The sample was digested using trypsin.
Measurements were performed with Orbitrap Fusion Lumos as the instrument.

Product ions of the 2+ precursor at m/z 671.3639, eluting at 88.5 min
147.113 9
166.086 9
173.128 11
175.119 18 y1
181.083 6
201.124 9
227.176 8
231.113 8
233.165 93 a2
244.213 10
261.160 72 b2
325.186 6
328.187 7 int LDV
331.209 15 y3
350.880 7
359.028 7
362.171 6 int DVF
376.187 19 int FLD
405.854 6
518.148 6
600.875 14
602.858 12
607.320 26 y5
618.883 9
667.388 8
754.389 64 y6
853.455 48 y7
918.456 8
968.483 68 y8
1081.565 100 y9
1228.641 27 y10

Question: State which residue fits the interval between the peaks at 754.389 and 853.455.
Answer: The step is 99.066; valine (V) has residue mass 99.068 and matches it.

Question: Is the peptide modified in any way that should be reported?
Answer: The answer is no.

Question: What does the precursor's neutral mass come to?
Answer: Neutral mass: 1340.713 Da; formula: (m/z − 1.00728) × 2.

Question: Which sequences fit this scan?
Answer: IFLDVFFEGVR (0.99)

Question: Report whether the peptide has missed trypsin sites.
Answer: The peptide contains none.

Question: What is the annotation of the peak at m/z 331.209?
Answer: m/z 331.209, ion y3, the last 3 residues (GVR), charge 1+.

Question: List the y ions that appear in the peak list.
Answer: y1, y3, y5, y6, y7, y8, y9 and y10.